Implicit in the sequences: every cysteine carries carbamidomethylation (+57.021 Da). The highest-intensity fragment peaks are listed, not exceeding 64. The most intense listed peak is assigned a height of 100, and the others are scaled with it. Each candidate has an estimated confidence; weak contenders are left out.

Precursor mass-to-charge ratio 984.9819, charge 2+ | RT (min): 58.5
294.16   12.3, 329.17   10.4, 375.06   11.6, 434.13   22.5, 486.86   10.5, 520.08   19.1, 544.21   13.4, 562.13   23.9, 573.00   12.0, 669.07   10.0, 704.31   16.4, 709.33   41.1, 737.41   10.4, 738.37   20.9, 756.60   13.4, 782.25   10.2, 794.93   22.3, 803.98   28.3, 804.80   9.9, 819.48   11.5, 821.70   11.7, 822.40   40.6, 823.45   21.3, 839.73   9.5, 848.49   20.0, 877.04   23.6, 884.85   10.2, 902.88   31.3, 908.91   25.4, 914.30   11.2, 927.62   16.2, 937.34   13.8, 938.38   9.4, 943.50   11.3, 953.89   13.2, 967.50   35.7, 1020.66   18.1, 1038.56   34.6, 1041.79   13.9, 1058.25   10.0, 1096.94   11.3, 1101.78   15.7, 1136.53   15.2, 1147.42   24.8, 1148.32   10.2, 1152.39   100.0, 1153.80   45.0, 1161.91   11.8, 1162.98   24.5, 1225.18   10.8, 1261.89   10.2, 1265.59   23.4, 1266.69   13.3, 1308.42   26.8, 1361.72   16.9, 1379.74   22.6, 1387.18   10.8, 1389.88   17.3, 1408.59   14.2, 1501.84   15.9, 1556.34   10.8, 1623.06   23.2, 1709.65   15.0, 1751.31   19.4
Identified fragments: 329.17 [y3-H2O], 434.13 [y4], 544.21 [y5-H2O], 562.13 [y5 or a5], 704.31 [b6], 709.33 [y6], 822.40 [y7], 823.45 [y7 isotope], 884.85 [y15++], 902.88 [b16-H2O++], 914.30 [b8-NH3], 937.34 [y8], 938.38 [y8 isotope], 1038.56 [y9], 1147.42 [b10], 1148.32 [b10 isotope], 1152.39 [y10], 1265.59 [y11], 1266.69 [y11 isotope], 1361.72 [y12-H2O], 1379.74 [y12]
Likeliest peptide: SLEEMNINTDIFKSEAK [0.99]
Modified residues: none | Share of listed intensity explained: 42% | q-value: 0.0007 | Precursor neutral mass: 1967.949 Da

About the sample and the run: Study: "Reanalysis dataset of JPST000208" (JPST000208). Sample organism: Homo sapiens. The sample: material: cultured cells; health: colorectal cancer; mixed cell lines: SW480 (non-metastatic) and SW620 (metastatic). The proteins underwent trypsin digestion. The instrument was LTQ Orbitrap Velos. Fragments were measured at unit resolution, so match them within 0.5 m/z.